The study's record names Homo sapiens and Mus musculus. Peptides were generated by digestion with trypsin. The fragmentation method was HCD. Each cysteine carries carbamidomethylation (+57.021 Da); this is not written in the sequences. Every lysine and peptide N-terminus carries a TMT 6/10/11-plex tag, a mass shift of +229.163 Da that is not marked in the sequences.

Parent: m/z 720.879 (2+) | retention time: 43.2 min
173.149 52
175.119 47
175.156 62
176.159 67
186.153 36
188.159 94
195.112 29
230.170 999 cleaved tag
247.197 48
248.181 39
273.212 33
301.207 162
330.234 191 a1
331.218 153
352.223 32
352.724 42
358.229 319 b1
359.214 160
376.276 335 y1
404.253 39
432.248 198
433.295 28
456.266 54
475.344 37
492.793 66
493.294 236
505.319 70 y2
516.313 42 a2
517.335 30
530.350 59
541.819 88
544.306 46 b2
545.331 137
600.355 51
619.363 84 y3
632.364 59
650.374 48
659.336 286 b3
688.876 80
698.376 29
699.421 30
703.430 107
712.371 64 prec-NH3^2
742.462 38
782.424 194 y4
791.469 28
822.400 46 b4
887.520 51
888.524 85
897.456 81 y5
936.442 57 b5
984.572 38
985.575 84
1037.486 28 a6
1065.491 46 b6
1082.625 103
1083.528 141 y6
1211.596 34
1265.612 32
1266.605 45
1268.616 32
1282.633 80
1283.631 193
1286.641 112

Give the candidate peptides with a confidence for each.
QWDYNEK
Estimated confidence: confident
Not ruled out: none in contention

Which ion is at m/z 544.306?
The peak at m/z 544.306 is assigned to b2, which represents the first 2 residues (QW), charge 1+.

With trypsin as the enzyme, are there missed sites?
Missed sites: 0.

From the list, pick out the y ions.
y1, y2, y3, y4, y5 and y6.